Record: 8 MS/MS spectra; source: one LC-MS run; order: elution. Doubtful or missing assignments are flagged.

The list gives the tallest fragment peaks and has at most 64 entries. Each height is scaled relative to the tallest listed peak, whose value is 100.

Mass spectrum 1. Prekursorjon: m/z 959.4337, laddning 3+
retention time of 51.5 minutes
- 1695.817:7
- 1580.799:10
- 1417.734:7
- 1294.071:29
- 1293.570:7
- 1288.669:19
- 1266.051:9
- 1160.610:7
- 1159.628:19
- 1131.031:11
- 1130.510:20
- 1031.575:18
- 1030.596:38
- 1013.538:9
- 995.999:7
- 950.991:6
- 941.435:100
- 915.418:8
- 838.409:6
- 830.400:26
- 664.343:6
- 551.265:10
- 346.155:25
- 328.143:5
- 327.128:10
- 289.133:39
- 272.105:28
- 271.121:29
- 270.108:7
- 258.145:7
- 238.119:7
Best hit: C(cam)KGPGDTSNFDDYEEEPLRISSTEK via the M+2 peak (very likely, 90%)
Fragment assignments:
- 1695.817:7 "y14"
- 1580.799:10 "y13"
- 1417.734:7 "y12"
- 1294.071:29 "y23++ M+1"
- 1293.570:7 "y23++"
- 1288.669:19 "y11"
- 1266.051:9 "unassigned"
- 1160.610:7 "unassigned"
- 1159.628:19 "y10"
- 1131.031:11 "unassigned"
- 1130.510:20 "y19++"
- 1031.575:18 "unassigned"
- 1030.596:38 "y9"
- 1013.538:9 "unassigned"
- 995.999:7 "unassigned"
- 950.991:6 "unassigned"
- 941.435:100 "unassigned"
- 915.418:8 "unassigned"
- 838.409:6 "unassigned"
- 830.400:26 "unassigned"
- 664.343:6 "y6"
- 551.265:10 "y5"
- 346.155:25 "b3"
- 328.143:5 "b3-H2O"
- 327.128:10 "int(GPGD)"
- 289.133:39 "b2"
- 272.105:28 "b2-NH3"
- 271.121:29 "b2-H2O"
- 270.108:7 "int(PGD)"
- 258.145:7 "y2-H2O"
- 238.119:7 "unassigned"

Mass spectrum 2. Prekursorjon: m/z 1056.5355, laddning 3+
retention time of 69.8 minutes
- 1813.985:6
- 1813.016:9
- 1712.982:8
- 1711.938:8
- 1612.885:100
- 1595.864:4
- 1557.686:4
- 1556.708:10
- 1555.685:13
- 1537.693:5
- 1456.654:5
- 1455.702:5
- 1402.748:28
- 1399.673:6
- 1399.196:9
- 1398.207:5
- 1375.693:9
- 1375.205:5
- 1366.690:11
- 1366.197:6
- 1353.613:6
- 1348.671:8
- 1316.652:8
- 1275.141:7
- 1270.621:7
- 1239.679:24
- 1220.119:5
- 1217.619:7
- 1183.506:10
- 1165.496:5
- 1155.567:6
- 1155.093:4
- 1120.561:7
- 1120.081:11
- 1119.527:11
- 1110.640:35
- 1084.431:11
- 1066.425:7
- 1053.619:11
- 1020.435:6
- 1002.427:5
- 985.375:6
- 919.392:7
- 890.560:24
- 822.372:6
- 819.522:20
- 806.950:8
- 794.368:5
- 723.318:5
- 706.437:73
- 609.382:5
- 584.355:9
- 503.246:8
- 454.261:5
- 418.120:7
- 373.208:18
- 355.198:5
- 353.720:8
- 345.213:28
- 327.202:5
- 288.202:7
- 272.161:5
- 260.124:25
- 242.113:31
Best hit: TTGIVM(ox)DSGD(-h2o)GVSHTVPIYEGYALPHAILR (long shot, 35%); alternatively TTGIVM(ox)DSGDGVS(-h2o)HTVPIYEGYALPHAILR (long shot, 20%); alternatively TTGIVM(ox)DS(-h2o)GDGVSHTVPIYEGYALPHAILR (long shot, 20%); alternatively TTGIVM(ox)DSGDGVSHT(-h2o)VPIYEGYALPHAILR (long shot, 10%)
Fragment assignments (first sequence):
- 1813.985:6 "unassigned"
- 1813.016:9 "y16"
- 1712.982:8 "unassigned"
- 1711.938:8 "y15"
- 1612.885:100 "y14"
- 1595.864:4 "y14-NH3"
- 1557.686:4 "unassigned"
- 1556.708:10 "unassigned"
- 1555.685:13 "b16"
- 1537.693:5 "b16-H2O"
- 1456.654:5 "b15"
- 1455.702:5 "unassigned"
- 1402.748:28 "y12"
- 1399.673:6 "unassigned"
- 1399.196:9 "unassigned"
- 1398.207:5 "y26++"
- 1375.693:9 "unassigned"
- 1375.205:5 "unassigned"
- 1366.690:11 "y26-CH4SO++ M+1"
- 1366.197:6 "y26-CH4SO++"
- 1353.613:6 "unassigned"
- 1348.671:8 "y25++"
- 1316.652:8 "y25-CH4SO++"
- 1275.141:7 "y24++"
- 1270.621:7 "unassigned"
- 1239.679:24 "y11"
- 1220.119:5 "unassigned"
- 1217.619:7 "y23++"
- 1183.506:10 "unassigned"
- 1165.496:5 "unassigned"
- 1155.567:6 "unassigned"
- 1155.093:4 "unassigned"
- 1120.561:7 "unassigned"
- 1120.081:11 "unassigned"
- 1119.527:11 "unassigned"
- 1110.640:35 "y10"
- 1084.431:11 "unassigned"
- 1066.425:7 "unassigned"
- 1053.619:11 "y9"
- 1020.435:6 "unassigned"
- 1002.427:5 "unassigned"
- 985.375:6 "unassigned"
- 919.392:7 "unassigned"
- 890.560:24 "y8"
- 822.372:6 "unassigned"
- 819.522:20 "y7"
- 806.950:8 "y14++"
- 794.368:5 "unassigned"
- 723.318:5 "unassigned"
- 706.437:73 "y6"
- 609.382:5 "y5"
- 584.355:9 "unassigned"
- 503.246:8 "unassigned"
- 454.261:5 "b5-H2O"
- 418.120:7 "unassigned"
- 373.208:18 "b4"
- 355.198:5 "b4-H2O"
- 353.720:8 "y6++"
- 345.213:28 "y6-NH3++"
- 327.202:5 "unassigned"
- 288.202:7 "y2"
- 272.161:5 "int(TGI)"
- 260.124:25 "b3"
- 242.113:31 "b3-H2O"

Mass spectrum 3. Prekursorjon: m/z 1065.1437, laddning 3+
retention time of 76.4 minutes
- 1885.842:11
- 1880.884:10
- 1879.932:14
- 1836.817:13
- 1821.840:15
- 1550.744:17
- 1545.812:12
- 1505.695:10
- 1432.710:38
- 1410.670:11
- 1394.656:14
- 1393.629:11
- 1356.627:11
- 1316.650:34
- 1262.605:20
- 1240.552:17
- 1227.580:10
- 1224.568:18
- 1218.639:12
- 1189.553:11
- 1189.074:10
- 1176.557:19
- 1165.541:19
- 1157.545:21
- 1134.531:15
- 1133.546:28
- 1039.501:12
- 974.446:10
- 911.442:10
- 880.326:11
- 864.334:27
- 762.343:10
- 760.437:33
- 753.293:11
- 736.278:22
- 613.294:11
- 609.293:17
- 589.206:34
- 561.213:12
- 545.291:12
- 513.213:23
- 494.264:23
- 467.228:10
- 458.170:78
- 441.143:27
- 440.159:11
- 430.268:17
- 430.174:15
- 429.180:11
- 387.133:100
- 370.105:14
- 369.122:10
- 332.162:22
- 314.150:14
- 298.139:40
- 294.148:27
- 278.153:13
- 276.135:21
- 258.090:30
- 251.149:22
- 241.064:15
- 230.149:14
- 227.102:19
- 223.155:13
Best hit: C(cam)PEAMFQPSFLGMESAGIHETTYN(deam)SIM(ox)K (very likely, 90%)
Fragment assignments:
- 1885.842:11 "y17"
- 1880.884:10 "unassigned"
- 1879.932:14 "unassigned"
- 1836.817:13 "unassigned"
- 1821.840:15 "y17-CH4SO"
- 1550.744:17 "unassigned"
- 1545.812:12 "unassigned"
- 1505.695:10 "unassigned"
- 1432.710:38 "unassigned"
- 1410.670:11 "y12"
- 1394.656:14 "unassigned"
- 1393.629:11 "y12-NH3"
- 1356.627:11 "unassigned"
- 1316.650:34 "unassigned"
- 1262.605:20 "unassigned"
- 1240.552:17 "y10"
- 1227.580:10 "unassigned"
- 1224.568:18 "unassigned"
- 1218.639:12 "unassigned"
- 1189.553:11 "unassigned"
- 1189.074:10 "unassigned"
- 1176.557:19 "y10-CH4SO"
- 1165.541:19 "y21++"
- 1157.545:21 "unassigned"
- 1134.531:15 "unassigned"
- 1133.546:28 "unassigned"
- 1039.501:12 "y9-CH4SO"
- 974.446:10 "y8"
- 911.442:10 "unassigned"
- 880.326:11 "unassigned"
- 864.334:27 "b7"
- 762.343:10 "unassigned"
- 760.437:33 "unassigned"
- 753.293:11 "unassigned"
- 736.278:22 "b6"
- 613.294:11 "unassigned"
- 609.293:17 "y5"
- 589.206:34 "b5"
- 561.213:12 "a5"
- 545.291:12 "y5-CH4SO"
- 513.213:23 "unassigned"
- 494.264:23 "y4"
- 467.228:10 "unassigned"
- 458.170:78 "b4"
- 441.143:27 "unassigned"
- 440.159:11 "b4-H2O"
- 430.268:17 "y4-CH4SO"
- 430.174:15 "a4"
- 429.180:11 "int(PEAM)"
- 387.133:100 "b3"
- 370.105:14 "unassigned"
- 369.122:10 "b3-H2O"
- 332.162:22 "int(PSF)"
- 314.150:14 "int(PSF-H2O)"
- 298.139:40 "int(PEA)"
- 294.148:27 "y2"
- 278.153:13 "unassigned"
- 276.135:21 "unassigned"
- 258.090:30 "b2"
- 251.149:22 "unassigned"
- 241.064:15 "unassigned"
- 230.149:14 "y2-CH4SO"
- 227.102:19 "unassigned"
- 223.155:13 "unassigned"

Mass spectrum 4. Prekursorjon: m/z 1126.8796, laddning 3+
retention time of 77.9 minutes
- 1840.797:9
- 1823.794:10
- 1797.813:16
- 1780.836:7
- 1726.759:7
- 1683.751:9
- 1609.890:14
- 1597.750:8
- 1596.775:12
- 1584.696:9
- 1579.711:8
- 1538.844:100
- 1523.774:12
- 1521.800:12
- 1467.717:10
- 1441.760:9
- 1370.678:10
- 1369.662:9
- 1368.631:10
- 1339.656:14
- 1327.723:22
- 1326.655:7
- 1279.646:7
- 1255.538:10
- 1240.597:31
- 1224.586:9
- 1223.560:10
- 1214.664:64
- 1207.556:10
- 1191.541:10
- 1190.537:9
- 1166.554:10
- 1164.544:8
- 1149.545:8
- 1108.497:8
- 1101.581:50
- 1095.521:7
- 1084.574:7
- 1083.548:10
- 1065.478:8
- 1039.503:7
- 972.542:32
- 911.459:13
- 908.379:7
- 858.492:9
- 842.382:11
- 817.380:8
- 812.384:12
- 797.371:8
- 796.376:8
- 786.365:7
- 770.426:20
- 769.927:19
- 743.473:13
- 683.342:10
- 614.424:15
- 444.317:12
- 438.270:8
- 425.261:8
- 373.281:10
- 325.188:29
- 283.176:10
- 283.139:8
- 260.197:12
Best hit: unidentified

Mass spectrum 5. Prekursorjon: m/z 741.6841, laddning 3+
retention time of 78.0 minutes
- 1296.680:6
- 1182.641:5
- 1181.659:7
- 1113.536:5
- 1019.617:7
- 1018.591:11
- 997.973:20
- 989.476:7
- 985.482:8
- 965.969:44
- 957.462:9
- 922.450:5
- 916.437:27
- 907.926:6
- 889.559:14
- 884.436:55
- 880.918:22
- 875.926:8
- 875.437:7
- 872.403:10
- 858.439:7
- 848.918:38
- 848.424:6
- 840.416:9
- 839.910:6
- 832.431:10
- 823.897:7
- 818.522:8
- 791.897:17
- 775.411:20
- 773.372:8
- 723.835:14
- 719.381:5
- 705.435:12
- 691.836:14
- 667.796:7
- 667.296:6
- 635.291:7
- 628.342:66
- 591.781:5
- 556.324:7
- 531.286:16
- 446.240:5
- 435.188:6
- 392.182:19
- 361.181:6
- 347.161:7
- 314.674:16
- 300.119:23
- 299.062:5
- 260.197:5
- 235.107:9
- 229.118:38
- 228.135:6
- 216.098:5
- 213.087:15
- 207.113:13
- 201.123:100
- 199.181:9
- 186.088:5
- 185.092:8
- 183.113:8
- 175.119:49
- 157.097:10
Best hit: unassigned

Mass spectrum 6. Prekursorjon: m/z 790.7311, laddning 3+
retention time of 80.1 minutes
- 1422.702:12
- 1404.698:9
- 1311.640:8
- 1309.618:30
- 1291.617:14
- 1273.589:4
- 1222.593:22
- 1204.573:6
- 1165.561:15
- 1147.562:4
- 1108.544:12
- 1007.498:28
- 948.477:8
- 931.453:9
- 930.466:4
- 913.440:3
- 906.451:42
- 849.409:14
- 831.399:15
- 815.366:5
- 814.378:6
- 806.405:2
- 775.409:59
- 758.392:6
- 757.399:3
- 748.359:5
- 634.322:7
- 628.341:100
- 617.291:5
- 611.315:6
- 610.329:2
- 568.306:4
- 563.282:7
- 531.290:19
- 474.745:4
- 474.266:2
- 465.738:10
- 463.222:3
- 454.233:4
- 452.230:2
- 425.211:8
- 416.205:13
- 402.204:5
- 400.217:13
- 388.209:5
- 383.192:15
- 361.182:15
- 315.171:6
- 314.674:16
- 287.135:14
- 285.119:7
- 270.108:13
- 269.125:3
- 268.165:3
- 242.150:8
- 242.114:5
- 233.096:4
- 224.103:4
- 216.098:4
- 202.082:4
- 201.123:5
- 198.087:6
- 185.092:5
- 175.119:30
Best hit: (carb)-KDLYANTVLSGGTTMFPGIADR (likely, 80%); alternatively K(carb)DLYANTVLSGGTTMFPGIADR (long shot, 10%)
Fragment assignments (first sequence):
- 1422.702:12 "y14"
- 1404.698:9 "y14-H2O"
- 1311.640:8 "unassigned"
- 1309.618:30 "y13"
- 1291.617:14 "y13-H2O"
- 1273.589:4 "unassigned"
- 1222.593:22 "y12"
- 1204.573:6 "y12-H2O"
- 1165.561:15 "y11"
- 1147.562:4 "y11-H2O"
- 1108.544:12 "y10"
- 1007.498:28 "y9"
- 948.477:8 "b8"
- 931.453:9 "b8-NH3"
- 930.466:4 "b8-H2O"
- 913.440:3 "unassigned"
- 906.451:42 "y8"
- 849.409:14 "b7"
- 831.399:15 "b7-H2O"
- 815.366:5 "unassigned"
- 814.378:6 "unassigned"
- 806.405:2 "unassigned"
- 775.409:59 "y7"
- 758.392:6 "unassigned"
- 757.399:3 "y7-H2O"
- 748.359:5 "b6"
- 634.322:7 "b5"
- 628.341:100 "y6"
- 617.291:5 "b5-NH3"
- 611.315:6 "y6-NH3"
- 610.329:2 "y6-H2O"
- 568.306:4 "unassigned"
- 563.282:7 "b4"
- 531.290:19 "y5"
- 474.745:4 "b8++"
- 474.266:2 "y4"
- 465.738:10 "b8-H2O++"
- 463.222:3 "int(DLYA)"
- 454.233:4 "int(PGIAD)"
- 452.230:2 "unassigned"
- 425.211:8 "b7++"
- 416.205:13 "b7-H2O++"
- 402.204:5 "unassigned"
- 400.217:13 "b3"
- 388.209:5 "y7++"
- 383.192:15 "b3-NH3"
- 361.182:15 "y3"
- 315.171:6 "unassigned"
- 314.674:16 "y6++"
- 287.135:14 "b2"
- 285.119:7 "unassigned"
- 270.108:13 "b2-NH3"
- 269.125:3 "b2-H2O"
- 268.165:3 "int(PGI)"
- 242.150:8 "int(GIA)"
- 242.114:5 "unassigned"
- 233.096:4 "int(TM)"
- 224.103:4 "unassigned"
- 216.098:4 "int(NT)"
- 202.082:4 "int(SGG)"
- 201.123:5 "int(TV)"
- 198.087:6 "int(NT-H2O)"
- 185.092:5 "unassigned"
- 175.119:30 "y1"

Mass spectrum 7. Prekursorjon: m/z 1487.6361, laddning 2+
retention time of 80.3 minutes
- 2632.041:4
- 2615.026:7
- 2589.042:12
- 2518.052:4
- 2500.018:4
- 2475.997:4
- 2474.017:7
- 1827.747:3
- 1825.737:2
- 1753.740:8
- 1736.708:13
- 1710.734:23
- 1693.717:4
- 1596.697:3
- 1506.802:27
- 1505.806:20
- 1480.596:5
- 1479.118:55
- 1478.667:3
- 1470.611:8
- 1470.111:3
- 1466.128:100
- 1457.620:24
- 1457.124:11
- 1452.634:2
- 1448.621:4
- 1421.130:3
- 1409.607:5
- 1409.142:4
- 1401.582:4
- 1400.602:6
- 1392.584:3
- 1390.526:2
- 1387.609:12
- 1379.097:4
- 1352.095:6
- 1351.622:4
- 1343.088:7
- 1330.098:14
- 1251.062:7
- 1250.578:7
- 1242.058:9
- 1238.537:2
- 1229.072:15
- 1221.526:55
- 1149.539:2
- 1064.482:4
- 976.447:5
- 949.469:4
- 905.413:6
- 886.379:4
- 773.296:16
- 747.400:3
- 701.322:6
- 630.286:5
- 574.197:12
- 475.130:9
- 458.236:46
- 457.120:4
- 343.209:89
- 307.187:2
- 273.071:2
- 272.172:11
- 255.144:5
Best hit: YDEDIAGVVIDNGSGM(ox)C(cam)K(cm)AGFAGDDAPR (long shot, 30%)
Fragment assignments:
- 2632.041:4 "unassigned"
- 2615.026:7 "unassigned"
- 2589.042:12 "unassigned"
- 2518.052:4 "unassigned"
- 2500.018:4 "b24-NH3"
- 2475.997:4 "unassigned"
- 2474.017:7 "unassigned"
- 1827.747:3 "unassigned"
- 1825.737:2 "unassigned"
- 1753.740:8 "unassigned"
- 1736.708:13 "unassigned"
- 1710.734:23 "unassigned"
- 1693.717:4 "unassigned"
- 1596.697:3 "unassigned"
- 1506.802:27 "unassigned"
- 1505.806:20 "unassigned"
- 1480.596:5 "unassigned"
- 1479.118:55 "unassigned"
- 1478.667:3 "unassigned"
- 1470.611:8 "unassigned"
- 1470.111:3 "unassigned"
- 1466.128:100 "unassigned"
- 1457.620:24 "unassigned"
- 1457.124:11 "unassigned"
- 1452.634:2 "unassigned"
- 1448.621:4 "unassigned"
- 1421.130:3 "unassigned"
- 1409.607:5 "unassigned"
- 1409.142:4 "unassigned"
- 1401.582:4 "unassigned"
- 1400.602:6 "b27++"
- 1392.584:3 "unassigned"
- 1390.526:2 "unassigned"
- 1387.609:12 "unassigned"
- 1379.097:4 "unassigned"
- 1352.095:6 "unassigned"
- 1351.622:4 "unassigned"
- 1343.088:7 "unassigned"
- 1330.098:14 "unassigned"
- 1251.062:7 "unassigned"
- 1250.578:7 "unassigned"
- 1242.058:9 "unassigned"
- 1238.537:2 "unassigned"
- 1229.072:15 "unassigned"
- 1221.526:55 "unassigned"
- 1149.539:2 "unassigned"
- 1064.482:4 "unassigned"
- 976.447:5 "y10"
- 949.469:4 "unassigned"
- 905.413:6 "y9"
- 886.379:4 "unassigned"
- 773.296:16 "unassigned"
- 747.400:3 "unassigned"
- 701.322:6 "y7"
- 630.286:5 "y6"
- 574.197:12 "unassigned"
- 475.130:9 "unassigned"
- 458.236:46 "y4"
- 457.120:4 "unassigned"
- 343.209:89 "y3"
- 307.187:2 "unassigned"
- 273.071:2 "unassigned"
- 272.172:11 "y2"
- 255.144:5 "y2-NH3"

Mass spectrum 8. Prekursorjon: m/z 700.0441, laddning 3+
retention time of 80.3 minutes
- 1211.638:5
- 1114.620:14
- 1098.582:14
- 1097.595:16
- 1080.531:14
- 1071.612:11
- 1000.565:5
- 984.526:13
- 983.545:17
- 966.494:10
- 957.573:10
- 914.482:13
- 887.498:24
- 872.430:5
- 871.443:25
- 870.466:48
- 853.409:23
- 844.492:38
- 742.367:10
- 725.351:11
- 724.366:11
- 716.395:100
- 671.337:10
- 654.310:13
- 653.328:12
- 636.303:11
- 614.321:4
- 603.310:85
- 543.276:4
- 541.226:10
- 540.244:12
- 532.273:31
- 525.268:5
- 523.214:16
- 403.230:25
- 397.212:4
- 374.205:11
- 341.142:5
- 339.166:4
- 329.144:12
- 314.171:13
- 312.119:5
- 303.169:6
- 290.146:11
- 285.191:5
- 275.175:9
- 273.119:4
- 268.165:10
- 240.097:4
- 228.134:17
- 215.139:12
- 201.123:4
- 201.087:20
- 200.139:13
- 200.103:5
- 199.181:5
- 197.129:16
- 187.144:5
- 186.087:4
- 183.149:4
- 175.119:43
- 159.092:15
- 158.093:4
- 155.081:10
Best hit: QAEQTLAELNIK(carb)LAEIDR (very likely, 90%)
Fragment assignments:
- 1211.638:5 "b11"
- 1114.620:14 "y9"
- 1098.582:14 "unassigned"
- 1097.595:16 "y9-NH3"
- 1080.531:14 "b10-H2O"
- 1071.612:11 "unassigned"
- 1000.565:5 "unassigned"
- 984.526:13 "unassigned"
- 983.545:17 "y8-NH3"
- 966.494:10 "b9-H2O"
- 957.573:10 "unassigned"
- 914.482:13 "unassigned"
- 887.498:24 "y7"
- 872.430:5 "unassigned"
- 871.443:25 "unassigned"
- 870.466:48 "y7-NH3"
- 853.409:23 "b8-H2O"
- 844.492:38 "unassigned"
- 742.367:10 "b7"
- 725.351:11 "b7-NH3"
- 724.366:11 "b7-H2O"
- 716.395:100 "y6"
- 671.337:10 "b6"
- 654.310:13 "b6-NH3"
- 653.328:12 "b6-H2O"
- 636.303:11 "unassigned"
- 614.321:4 "unassigned"
- 603.310:85 "y5"
- 543.276:4 "unassigned"
- 541.226:10 "b5-NH3"
- 540.244:12 "b5-H2O"
- 532.273:31 "y4"
- 525.268:5 "unassigned"
- 523.214:16 "unassigned"
- 403.230:25 "y3"
- 397.212:4 "unassigned"
- 374.205:11 "unassigned"
- 341.142:5 "unassigned"
- 339.166:4 "unassigned"
- 329.144:12 "b3"
- 314.171:13 "int(LAE)"
- 312.119:5 "b3-NH3"
- 303.169:6 "unassigned"
- 290.146:11 "y2"
- 285.191:5 "int(IK(carb))"
- 275.175:9 "unassigned"
- 273.119:4 "y2-NH3"
- 268.165:10 "unassigned"
- 240.097:4 "unassigned"
- 228.134:17 "int(LN)"
- 215.139:12 "int(TL)"
- 201.123:4 "unassigned"
- 201.087:20 "int(AE)"
- 200.139:13 "int(LN-CO)"
- 200.103:5 "b2"
- 199.181:5 "unassigned"
- 197.129:16 "int(TL-H2O)"
- 187.144:5 "int(TL-CO)"
- 186.087:4 "unassigned"
- 183.149:4 "unassigned"
- 175.119:43 "y1"
- 159.092:15 "unassigned"
- 158.093:4 "y1-NH3"
- 155.081:10 "unassigned"

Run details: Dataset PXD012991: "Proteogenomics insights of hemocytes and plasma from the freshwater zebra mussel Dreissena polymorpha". The sample was obtained from Dreissena polymorpha. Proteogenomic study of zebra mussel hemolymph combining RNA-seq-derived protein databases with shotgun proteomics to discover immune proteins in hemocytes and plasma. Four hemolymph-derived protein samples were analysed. Proteolysis: trypsin. Instrument = Q Exactive.